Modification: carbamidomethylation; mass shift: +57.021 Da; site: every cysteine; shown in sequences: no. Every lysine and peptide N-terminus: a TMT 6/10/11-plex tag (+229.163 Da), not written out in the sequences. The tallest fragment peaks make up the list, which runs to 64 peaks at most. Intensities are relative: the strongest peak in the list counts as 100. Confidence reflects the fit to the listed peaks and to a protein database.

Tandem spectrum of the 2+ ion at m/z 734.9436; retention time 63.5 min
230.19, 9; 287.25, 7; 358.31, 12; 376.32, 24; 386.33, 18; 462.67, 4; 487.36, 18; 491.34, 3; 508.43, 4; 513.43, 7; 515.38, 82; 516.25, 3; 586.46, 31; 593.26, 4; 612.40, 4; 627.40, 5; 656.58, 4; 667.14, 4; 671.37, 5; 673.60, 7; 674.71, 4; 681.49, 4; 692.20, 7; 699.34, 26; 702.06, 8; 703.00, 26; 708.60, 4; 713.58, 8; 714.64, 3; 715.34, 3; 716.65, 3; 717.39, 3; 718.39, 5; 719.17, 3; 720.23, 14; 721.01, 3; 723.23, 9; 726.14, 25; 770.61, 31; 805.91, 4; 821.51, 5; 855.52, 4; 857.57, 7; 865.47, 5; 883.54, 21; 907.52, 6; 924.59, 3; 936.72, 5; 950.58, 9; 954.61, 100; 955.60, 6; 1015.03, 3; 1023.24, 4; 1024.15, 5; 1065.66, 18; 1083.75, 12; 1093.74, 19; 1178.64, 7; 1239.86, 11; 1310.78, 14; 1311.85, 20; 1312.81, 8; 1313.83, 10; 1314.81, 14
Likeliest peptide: GVEPSPSPIK (very high)
Modified residues: only the fixed ones; Precursor mass error: +1.6 ppm; Backbone bonds with an ion: 8 of 9; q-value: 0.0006; Protein match: Ubiquitin recognition factor in ER-associated degradation protein 1 (UFD1, Q92890); Protein's organism: Homo sapiens; Measured neutral mass: 1467.873 Da
Fragment matches: 287.25 b1, 358.31 a2 or y1-H2O, 376.32 y1, 386.33 b2, 487.36 a3, 515.38 b3, 516.25 b3 iso1, 586.46 y3, 612.40 b4, 673.60 y4, 674.71 y4 iso1, 681.49 b5-H2O, 699.34 b5, 726.14 prec-H2O(2+), 770.61 y5, 855.52 a7, 857.57 y6, 865.47 b7-H2O, 883.54 b7, 936.72 y7-H2O, 954.61 y7, 955.60 y7 iso1, 1065.66 y8-H2O or a9, 1083.75 y8, 1093.74 b9

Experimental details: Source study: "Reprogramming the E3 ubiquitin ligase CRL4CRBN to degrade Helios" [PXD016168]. The specimen is from Homo sapiens. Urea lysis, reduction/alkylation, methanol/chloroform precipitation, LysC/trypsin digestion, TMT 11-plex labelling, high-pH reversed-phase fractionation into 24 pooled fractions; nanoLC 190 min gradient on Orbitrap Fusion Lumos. Experimental condition: run type: fraction series; strain: Jurkat; material: cells; health: T-cell acute lymphoblastic leukemia cell line; time: 4 hours; tmt channels: vehicle (DMSO) x3, ALV1 1 µM, ALV2 1 µM; fraction: 20. Digest: trypsin. Instrument and fragmentation method: Orbitrap Fusion Lumos, CID. The fragment scans are low resolution (about ±0.5 m/z).